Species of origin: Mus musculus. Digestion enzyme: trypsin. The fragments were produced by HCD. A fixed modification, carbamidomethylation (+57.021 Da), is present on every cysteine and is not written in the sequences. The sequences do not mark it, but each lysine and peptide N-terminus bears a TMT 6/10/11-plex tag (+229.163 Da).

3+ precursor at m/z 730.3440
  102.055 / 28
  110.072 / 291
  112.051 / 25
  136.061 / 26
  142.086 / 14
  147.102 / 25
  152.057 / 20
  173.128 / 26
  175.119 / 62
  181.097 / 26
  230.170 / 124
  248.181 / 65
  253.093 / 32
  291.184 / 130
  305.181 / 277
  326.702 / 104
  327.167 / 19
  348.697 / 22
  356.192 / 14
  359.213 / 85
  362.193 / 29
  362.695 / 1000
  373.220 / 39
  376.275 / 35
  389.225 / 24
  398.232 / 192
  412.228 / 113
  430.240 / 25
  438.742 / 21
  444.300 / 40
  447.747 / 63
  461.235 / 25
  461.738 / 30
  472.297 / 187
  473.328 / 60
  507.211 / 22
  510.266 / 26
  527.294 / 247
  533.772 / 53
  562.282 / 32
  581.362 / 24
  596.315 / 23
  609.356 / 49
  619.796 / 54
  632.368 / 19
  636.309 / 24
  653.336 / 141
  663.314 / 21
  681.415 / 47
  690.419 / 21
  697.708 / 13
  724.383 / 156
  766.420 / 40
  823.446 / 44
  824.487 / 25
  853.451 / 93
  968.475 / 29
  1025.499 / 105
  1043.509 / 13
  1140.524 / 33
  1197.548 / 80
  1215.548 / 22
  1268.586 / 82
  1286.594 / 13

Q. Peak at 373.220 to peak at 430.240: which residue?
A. The difference is 57.020, which corresponds to glycine (G), residue mass 57.021.

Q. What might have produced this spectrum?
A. EIHDVAGDGDSLGS[Phospho]PGPTR, 0.99

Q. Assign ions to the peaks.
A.
102.055	imm. E
110.072	imm. H
175.119	y1
230.170	whole tag
253.093	int. HD
305.181	b3++
356.192	y3-NH3
359.213	b1
362.695	b4++
373.220	y3
412.228	b5++
430.240	y4
438.742	b6-H2O++
444.300	a2
447.747	b6++
472.297	b2
510.266	y5-NH3
527.294	y5
533.772	b8++
562.282	b9++
581.362	a3
596.315	y6-H3PO4
609.356	b3
619.796	b10++
653.336	y7-H3PO4
663.314	b11++
724.383	b4
766.420	y8-H3PO4
823.446	b5
853.451	y9-H3PO4
968.475	y10-H3PO4
1025.499	y11-H3PO4
1140.524	y12-H3PO4
1197.548	y13-H3PO4
1268.586	y14-H3PO4

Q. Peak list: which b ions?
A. b1, b2, b3, b4, b5, b6, b8, b9, b10 and b11.

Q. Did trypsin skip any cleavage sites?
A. Count: 0.

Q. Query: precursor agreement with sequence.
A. From the calculated m/z, 730.3406, an error of +4.6 ppm follows.